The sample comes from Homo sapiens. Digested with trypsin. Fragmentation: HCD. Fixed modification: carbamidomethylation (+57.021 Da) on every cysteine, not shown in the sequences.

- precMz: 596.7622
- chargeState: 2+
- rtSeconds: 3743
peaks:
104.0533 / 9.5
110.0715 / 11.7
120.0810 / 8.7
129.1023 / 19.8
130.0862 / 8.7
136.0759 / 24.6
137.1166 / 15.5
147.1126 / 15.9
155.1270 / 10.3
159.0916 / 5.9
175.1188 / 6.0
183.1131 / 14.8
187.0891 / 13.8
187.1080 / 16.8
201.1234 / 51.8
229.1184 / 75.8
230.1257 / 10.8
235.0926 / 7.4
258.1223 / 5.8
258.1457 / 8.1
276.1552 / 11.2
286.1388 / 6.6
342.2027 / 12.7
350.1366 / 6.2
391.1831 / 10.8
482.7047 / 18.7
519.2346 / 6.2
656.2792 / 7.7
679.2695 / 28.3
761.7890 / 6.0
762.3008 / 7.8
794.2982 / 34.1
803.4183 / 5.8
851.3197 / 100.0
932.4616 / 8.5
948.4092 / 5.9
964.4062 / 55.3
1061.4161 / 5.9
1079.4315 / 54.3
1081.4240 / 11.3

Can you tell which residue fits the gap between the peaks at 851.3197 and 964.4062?
Between the peaks lies a gap of 113.0865, matching leucine or isoleucine (L/I), for which the residue mass is 113.0841.

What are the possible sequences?
IDLGN(deam)CQDEK
Estimated confidence: 99%

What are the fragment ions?
y7 = 851.3197; b2 = 229.1184; y8 = 964.4062; y9 = 1079.4315; a2 = 201.1234; y6 = 794.2982; y5 = 679.2695; y1-H2O = 129.1023; y8(2+) = 482.7047; y1 = 147.1126; b3 = 342.2027; y2 = 276.1552; y3 = 391.1831; y1-NH3 = 130.0862; y2-H2O = 258.1457; internal DLG = 286.1388; y9-H2O = 1061.4161